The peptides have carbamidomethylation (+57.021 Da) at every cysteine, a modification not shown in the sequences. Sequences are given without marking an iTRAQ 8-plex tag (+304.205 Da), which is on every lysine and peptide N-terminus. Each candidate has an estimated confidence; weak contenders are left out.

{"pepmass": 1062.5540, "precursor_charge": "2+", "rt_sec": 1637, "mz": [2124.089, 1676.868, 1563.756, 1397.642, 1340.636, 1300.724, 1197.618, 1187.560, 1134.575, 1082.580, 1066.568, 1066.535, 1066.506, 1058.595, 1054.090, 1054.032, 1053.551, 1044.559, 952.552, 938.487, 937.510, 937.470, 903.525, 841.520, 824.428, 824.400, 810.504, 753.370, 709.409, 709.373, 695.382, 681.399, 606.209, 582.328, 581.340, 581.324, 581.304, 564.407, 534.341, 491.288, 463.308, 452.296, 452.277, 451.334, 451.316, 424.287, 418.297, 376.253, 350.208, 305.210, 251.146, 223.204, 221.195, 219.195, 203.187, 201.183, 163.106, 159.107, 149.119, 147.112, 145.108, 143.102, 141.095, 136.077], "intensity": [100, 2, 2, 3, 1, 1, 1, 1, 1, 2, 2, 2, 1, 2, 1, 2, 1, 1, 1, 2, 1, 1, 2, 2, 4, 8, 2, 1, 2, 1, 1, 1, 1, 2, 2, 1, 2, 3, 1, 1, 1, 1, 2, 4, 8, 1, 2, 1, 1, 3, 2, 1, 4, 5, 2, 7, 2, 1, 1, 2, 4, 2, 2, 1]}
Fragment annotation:
ion	m/z
precursor	2124.089
y1	451.316
b4	824.400
y2	564.407
b10	1397.642
tag ion	305.210
b1	452.277
b6	1066.535
precursor-NH3++	1054.032
y5	841.520
b9	1340.636
b5	937.510
precursor-H2O++	1053.551
immonium Y	136.077
a1	424.287
b2	581.324
a3	681.399
b3	709.373
Putative IDs:
1. FEQDIECGGGYIK - 99%
Mods: only the fixed ones
Error: +5.5 ppm
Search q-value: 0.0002
Precursor neutral mass: 2123.093 Da
Stretches of unproven order: C7-G8

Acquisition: The sample was prepared from Arachis hypogaea. Recorded for this sample: run type: fraction series; material: shell; extract: high-pH reversed-phase peptide fraction; itraq channels: mixed treatment conditions. Cleaved with trypsin. MS used: TripleTOF 5600.